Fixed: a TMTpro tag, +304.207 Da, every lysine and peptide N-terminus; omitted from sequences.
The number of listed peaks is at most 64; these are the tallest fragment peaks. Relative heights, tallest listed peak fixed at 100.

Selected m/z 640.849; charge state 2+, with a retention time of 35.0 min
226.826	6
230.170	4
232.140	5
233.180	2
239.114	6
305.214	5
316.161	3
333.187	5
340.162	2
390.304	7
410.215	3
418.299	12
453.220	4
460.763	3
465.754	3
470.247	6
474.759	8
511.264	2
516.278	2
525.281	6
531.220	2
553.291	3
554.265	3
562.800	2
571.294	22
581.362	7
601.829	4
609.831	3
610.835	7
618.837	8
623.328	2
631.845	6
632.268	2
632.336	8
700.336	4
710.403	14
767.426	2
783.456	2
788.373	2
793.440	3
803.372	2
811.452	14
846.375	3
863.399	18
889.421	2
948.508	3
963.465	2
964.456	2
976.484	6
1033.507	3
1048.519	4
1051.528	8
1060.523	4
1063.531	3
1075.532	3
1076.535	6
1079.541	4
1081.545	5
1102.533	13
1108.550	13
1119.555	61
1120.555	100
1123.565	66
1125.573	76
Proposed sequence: IYETHTGR [0.99]
Molecular formula: C50[13C]7H90N14[15N]2O17 | Theoretical neutral mass: 1279.6845 Da | Share of listed intensity explained: 28% | Bond coverage: 6 of 7 | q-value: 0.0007 | Organism: Bdellovibrio bacteriovorus | Precursor neutral mass: 1279.683 Da | Order not fixed by the main ion series: G7-R8
Ions assigned:
232.14 y2
305.21 whole tag
316.16 y3-NH3
333.19 y3
340.16 int. THT
390.30 a1
418.30 b1
453.22 y4-NH3
465.75 b5-H2O²⁺
470.25 y4
474.76 b5²⁺
516.28 b6-H2O²⁺
525.28 b6²⁺
531.22 int. YETH
554.27 y5-NH3
571.29 y5
581.36 b2
631.85 p-H2O²⁺
632.34 p-NH3²⁺
700.34 y6
710.40 b3
783.46 a4
793.44 b4-H2O
811.45 b4
846.38 y7-NH3
863.40 y7
948.51 b5

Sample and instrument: The sample under study is from Bdellovibrio bacteriovorus HD100. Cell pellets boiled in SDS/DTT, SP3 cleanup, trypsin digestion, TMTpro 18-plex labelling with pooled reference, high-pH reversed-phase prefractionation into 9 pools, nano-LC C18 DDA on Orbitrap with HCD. The peptides result from digestion with trypsin. MS instrument: Orbitrap Fusion Lumos.